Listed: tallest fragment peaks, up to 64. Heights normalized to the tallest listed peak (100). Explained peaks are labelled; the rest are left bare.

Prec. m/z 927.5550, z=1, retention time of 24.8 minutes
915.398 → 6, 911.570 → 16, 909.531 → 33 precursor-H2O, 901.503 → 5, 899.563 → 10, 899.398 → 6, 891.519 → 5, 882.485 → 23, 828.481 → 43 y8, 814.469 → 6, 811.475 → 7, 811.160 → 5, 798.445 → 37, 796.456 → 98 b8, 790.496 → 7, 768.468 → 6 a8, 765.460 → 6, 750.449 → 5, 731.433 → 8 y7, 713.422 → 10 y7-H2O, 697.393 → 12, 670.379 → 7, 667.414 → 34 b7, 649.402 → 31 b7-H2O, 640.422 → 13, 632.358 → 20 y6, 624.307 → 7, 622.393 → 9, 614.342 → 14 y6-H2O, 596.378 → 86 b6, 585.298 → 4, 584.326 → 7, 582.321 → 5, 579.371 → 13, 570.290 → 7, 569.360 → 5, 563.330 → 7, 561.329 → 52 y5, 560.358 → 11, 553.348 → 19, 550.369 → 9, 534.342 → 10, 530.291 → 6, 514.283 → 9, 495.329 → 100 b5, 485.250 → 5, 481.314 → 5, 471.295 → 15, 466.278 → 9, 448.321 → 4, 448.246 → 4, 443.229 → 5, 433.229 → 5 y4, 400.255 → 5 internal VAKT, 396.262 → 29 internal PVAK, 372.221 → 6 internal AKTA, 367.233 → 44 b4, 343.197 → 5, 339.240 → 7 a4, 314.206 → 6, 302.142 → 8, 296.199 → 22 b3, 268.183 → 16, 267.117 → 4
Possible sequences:
- VPVAKTAEL: very strong, 99%
Molecular formula: C42H74N10O13 | Precursor mass error: +4.4 ppm | Bond coverage: 8 of 8 | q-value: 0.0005 | Order not fixed by the main ion series: none

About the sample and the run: Material from Homo sapiens was analysed. Sample details: material: pancreatic islets; clinical group: non-diabetic donor; treatment: none (untreated); extract: HLA class I-bound peptides (W6/32 immunoprecipitation). Keep in mind that nobody digested this sample with a protease before measuring it. Source instrument: timsTOF SCP.